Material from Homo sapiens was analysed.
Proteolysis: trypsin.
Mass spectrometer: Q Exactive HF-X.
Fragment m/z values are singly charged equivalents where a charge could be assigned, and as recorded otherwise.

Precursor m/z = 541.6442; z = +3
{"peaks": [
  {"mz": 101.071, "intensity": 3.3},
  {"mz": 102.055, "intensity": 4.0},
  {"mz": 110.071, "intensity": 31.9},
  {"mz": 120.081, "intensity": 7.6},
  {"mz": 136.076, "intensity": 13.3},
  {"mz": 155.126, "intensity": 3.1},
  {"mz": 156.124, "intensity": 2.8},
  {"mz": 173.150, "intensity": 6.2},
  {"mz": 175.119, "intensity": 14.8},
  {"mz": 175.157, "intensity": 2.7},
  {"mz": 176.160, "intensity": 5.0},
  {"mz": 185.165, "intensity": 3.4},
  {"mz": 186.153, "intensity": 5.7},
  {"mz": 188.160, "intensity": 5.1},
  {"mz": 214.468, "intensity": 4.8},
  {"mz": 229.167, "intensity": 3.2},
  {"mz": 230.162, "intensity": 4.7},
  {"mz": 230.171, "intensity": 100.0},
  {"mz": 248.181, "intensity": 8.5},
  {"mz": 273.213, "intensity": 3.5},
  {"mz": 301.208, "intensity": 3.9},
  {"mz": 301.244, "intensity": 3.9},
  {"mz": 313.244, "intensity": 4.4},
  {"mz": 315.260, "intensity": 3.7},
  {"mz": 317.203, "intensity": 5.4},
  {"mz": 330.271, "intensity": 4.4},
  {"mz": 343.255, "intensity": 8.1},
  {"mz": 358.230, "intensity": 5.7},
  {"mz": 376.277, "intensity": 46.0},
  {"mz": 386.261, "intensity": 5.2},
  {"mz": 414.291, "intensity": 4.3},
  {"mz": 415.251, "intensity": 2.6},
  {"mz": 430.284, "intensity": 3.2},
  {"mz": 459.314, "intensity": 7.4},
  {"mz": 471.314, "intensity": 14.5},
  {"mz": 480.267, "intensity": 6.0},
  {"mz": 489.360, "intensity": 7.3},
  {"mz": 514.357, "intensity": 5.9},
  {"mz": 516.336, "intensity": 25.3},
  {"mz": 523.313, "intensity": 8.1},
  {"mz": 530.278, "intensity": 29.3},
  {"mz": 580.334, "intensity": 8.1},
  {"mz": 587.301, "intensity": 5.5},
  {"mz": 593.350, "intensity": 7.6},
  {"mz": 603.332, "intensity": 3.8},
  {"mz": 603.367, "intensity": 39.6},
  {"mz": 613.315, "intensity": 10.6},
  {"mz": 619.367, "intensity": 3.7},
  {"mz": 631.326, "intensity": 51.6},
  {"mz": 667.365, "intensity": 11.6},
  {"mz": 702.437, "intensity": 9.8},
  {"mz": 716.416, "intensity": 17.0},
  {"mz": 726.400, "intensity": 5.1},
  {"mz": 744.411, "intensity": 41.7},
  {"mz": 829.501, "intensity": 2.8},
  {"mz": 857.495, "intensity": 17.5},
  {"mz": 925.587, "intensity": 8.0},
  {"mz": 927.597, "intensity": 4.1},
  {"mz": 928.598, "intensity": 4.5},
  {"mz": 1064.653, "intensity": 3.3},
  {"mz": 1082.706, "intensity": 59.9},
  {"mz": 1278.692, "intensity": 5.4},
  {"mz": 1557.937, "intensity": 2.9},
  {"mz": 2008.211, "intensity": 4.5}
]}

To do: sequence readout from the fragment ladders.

The precursor is at m/z 541.6442, its charge is 3+, and its neutral mass is 1621.911 Da.

y ladder (C-terminus first), start = water + proton (19.018):
y1 376.277: +357.259 = K(+229.16)
y2 523.313: +147.036 = M(+15.99)
y3 580.334: +57.021 = G
y4 667.365: +87.031 = S
Subtracting the last y ion from MH+: 955.55 = a stretch that the mass alone does not identify

Beginning at a proton (1.007), read the b ions from the N-terminus:
b1 358.230: +357.223 = Q with the terminal +229.16
b2 415.251: +57.021 = G
b3 530.278: +115.027 = D
b4 631.326: +101.048 = T
b5 744.411: +113.085 = L/I
b6 857.495: +113.084 = L/I

Given the precursor mass, the b ion at 857.495 and the y ion at 667.365 break bonds that are 99.07 apart: V

The matching sequence is [TMT6plex]-QGDTILVSGM[Oxidation]K[TMT6plex], which has a calculated mass of 1621.911 Da. Caveat: nothing in these steps tells L from I.

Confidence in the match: very high, 99%
Annotation: 101.07 imm(Q), 230.17 whole tag, 358.23 b(1), 376.28 y(1), 415.25 b(2), 459.31 y(2)-CH4SO, 516.34 y(3)-CH4SO, 523.31 y(2), 530.28 b(3), 580.33 y(3), 603.33 a(4), 603.37 y(4)-CH4SO, 613.32 b(4)-H2O, 631.33 b(4), 667.37 y(4), 702.44 y(5)-CH4SO, 716.42 a(5), 726.40 b(5)-H2O, 744.41 b(5), 829.50 a(6), 857.50 b(6)